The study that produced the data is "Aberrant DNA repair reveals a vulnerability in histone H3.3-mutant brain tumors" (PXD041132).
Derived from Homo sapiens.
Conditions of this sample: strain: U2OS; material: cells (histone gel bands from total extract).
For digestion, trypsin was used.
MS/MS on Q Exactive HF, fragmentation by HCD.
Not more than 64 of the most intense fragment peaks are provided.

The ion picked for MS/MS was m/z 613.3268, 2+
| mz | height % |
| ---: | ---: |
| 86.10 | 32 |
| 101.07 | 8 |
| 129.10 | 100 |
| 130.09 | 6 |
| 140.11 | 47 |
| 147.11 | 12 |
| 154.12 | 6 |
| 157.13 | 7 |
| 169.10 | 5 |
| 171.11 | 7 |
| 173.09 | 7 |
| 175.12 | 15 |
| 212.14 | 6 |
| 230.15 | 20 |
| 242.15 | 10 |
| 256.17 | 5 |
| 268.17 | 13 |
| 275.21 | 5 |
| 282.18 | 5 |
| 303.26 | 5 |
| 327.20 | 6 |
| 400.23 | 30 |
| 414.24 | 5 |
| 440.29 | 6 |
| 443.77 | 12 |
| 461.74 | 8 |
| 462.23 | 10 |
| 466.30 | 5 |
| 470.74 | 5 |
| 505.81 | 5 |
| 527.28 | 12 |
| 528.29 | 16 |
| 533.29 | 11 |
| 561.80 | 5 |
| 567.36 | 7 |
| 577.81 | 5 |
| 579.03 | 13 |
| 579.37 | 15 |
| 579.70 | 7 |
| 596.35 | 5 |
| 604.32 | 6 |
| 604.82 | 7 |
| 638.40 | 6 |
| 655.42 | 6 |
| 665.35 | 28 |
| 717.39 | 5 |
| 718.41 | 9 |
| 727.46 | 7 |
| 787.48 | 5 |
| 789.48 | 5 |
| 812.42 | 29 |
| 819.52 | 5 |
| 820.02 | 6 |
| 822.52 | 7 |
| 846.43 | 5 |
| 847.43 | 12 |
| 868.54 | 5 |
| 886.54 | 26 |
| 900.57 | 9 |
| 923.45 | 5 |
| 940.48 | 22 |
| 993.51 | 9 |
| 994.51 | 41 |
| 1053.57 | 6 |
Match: ATIQFHQPQR
Confidence: very high
PTMs: none
Calculated monoisotopic mass: 1224.6364 Da
Matched intensity: 34%
Backbone bonds with an ion: 8 of 9
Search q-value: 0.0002
Precursor neutral mass: 1224.639 Da
Order not fixed by the main ion series: P8-Q9
Peak identities: y1 175.12; y3 400.23; y4 528.29; y5 665.35; y6 812.42; y7 940.48; y7^2 470.74; y8 1053.57; y8^2 527.28; y9^2 577.81; b2 173.09; b4 414.24; y7-17 923.45; y7-17^2 462.23; b3-18 268.17; p-18^2 604.32; p-17^2 604.82; imm(L/I) 86.10; imm(Q) 101.07